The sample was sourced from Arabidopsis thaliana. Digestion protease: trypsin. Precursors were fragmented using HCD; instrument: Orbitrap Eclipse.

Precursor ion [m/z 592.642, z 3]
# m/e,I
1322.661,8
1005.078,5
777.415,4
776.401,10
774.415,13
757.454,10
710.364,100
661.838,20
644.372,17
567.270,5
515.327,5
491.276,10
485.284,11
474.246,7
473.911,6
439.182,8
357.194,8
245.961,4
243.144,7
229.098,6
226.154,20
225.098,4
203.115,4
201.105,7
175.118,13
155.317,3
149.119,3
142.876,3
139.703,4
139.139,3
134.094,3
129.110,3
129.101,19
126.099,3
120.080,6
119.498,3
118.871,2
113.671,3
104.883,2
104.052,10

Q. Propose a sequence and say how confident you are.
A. {"MPKPPEDSHLEQIVR": "99%"}

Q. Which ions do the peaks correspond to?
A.
104.052	imm(M)
175.118	y1
201.105	a2
225.098	SH internal
226.154	PK internal
229.098	b2
357.194	b3
439.182	PPED internal
473.911	y12 3+
474.246	y12 3+ isotope
491.276	y8 2+
515.327	y4
644.372	y5
661.838	y11 2+
710.364	y12 2+
757.454	y6
774.415	y13 2+
1322.661	y11